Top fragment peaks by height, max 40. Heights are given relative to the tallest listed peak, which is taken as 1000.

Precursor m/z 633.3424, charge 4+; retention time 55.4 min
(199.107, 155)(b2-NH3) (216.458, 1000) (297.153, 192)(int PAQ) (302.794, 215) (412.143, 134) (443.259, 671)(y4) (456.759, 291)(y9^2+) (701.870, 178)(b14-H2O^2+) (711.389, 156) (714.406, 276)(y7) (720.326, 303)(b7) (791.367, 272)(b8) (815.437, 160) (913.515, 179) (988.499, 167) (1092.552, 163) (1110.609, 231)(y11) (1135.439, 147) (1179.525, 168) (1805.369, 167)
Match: KSFDANGASTLSKLPTPTASLPAQK [fairly high, 90%]
Elemental formula: C111H184N30O37
Calculated monoisotopic mass: 2529.3439 Da
Error: -1.3 ppm
Matched intensity: 49%
Backbone bonds with an ion: 6 of 24
Organism: Mus musculus
Order not shown by the fragments: K1-G7, S9-L14, P15-T16, P17-T18, A19-L21, P22-K25

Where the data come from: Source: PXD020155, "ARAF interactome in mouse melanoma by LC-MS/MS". Sample origin: Mus musculus. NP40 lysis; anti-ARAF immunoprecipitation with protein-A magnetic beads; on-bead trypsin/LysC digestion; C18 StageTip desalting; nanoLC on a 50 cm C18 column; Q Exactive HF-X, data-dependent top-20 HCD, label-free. Sample conditions: strain: NRAS-mutated mouse melanoma cells; material: cultured melanoma cells; medium: HAM F-12 with 10% fetal bovine serum; extract: anti-ARAF immunoprecipitation, on-bead tryptic digest. Digestion enzyme: trypsin. Note that the data were acquired on Q Exactive HF-X with HCD fragmentation.